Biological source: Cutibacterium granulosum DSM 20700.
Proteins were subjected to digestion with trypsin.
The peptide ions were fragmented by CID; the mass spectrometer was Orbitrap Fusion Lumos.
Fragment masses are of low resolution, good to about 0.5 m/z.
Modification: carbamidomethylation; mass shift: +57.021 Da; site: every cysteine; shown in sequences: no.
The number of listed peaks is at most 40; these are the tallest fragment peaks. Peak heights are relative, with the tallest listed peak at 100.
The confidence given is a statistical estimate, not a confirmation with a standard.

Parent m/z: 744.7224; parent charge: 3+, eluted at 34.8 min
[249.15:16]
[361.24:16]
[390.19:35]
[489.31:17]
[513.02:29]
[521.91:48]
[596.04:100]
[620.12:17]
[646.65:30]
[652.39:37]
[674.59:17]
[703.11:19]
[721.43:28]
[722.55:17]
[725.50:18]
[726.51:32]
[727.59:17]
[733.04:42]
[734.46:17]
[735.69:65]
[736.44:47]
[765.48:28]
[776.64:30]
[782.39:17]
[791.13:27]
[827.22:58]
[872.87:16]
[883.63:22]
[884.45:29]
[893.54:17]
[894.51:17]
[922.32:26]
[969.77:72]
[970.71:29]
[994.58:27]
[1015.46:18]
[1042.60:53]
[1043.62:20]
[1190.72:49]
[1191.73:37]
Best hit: RHEQVAYGTPVTQIYVGEGK, probability 99%
Modified residues: none
Precursor error: +5.3 ppm
Intensity explained: 62%
Bonds covered: 12 of 19
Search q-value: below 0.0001
Neutral mass: 2231.145 Da
Residues the ladder does not order: R1-H2, E3-A6, P10-V11, G17-E18, G19-K20
Assigned peaks: 390.19: y4, 489.31: y5, 652.39: y6, 765.48: y7, 893.54: y8, 994.58: y9, 1190.72: y11, 596.04: y11 2+, 646.65: y12 2+, 969.77: y18 2+, 721.43: b6, 361.24: b6 2+, 884.45: b7, 1042.60: b9, 521.91: b9 2+, 620.12: b11 2+, 734.46: b13 2+, 791.13: b14 2+, 872.87: b15 2+, 922.32: b16 2+, 1015.46: b18 2+, 725.50: b13-H2O 2+, 722.55: b6 isotope, 1191.73: y11 isotope